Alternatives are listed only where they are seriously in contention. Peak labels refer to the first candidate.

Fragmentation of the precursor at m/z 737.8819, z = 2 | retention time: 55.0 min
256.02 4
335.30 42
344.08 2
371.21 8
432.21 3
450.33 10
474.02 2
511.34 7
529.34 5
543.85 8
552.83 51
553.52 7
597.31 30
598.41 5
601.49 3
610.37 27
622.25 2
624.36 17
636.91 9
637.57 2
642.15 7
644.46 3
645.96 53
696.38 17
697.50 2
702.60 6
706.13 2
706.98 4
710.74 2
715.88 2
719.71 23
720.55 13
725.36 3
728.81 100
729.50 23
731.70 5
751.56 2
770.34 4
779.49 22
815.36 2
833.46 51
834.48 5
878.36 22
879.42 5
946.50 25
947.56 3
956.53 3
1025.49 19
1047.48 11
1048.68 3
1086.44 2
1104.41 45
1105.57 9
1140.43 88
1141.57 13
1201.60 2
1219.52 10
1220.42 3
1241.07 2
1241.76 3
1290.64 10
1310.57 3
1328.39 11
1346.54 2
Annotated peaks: 256.02 = b_3, 335.30 = y_3, 371.21 = b_4, 432.21 = y_4-18, 450.33 = y_4, 511.34 = b_6-18, 529.34 = b_6, 552.83 = y_10^2, 597.31 = y_5, 598.41 = y_5 M+1, 610.37 = y_11^2, 624.36 = b_7-18, 636.91 = y_12-18^2, 642.15 = b_7, 645.96 = y_12^2, 696.38 = y_6, 697.50 = y_6 M+1, 702.60 = y_13^2, 728.81 = prec-18^2, 779.49 = b_8, 815.36 = y_7-18, 833.46 = y_7, 834.48 = y_7 M+1, 878.36 = b_9, 879.42 = b_9 M+1, 946.50 = y_8, 947.56 = y_8 M+1, 1025.49 = b_10, 1047.48 = y_9, 1086.44 = y_10-18, 1104.41 = y_10, 1105.57 = y_10 M+1, 1140.43 = b_11, 1141.57 = b_11 M+1, 1201.60 = y_11-18, 1219.52 = y_11, 1220.42 = y_11 M+1, 1241.76 = b_12, 1290.64 = y_12, 1310.57 = b_13-18
Possible peptides:
1) ALADGTLHVFDTSK (very strong)
Mods: none
Theoretical neutral mass: 1473.7464 Da
Mass error: +2.0 ppm
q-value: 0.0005
Taxon: Butyrivibrio fibrisolvens
Measured neutral mass: 1473.749 Da
Residues the ladder does not order: S13-K14

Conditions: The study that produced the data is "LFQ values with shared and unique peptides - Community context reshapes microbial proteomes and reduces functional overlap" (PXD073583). The sample: medium: YCFA medium. The protease used was trypsin. Fragmentation was carried out by CID. The fragment scans are low resolution (about ±0.5 m/z).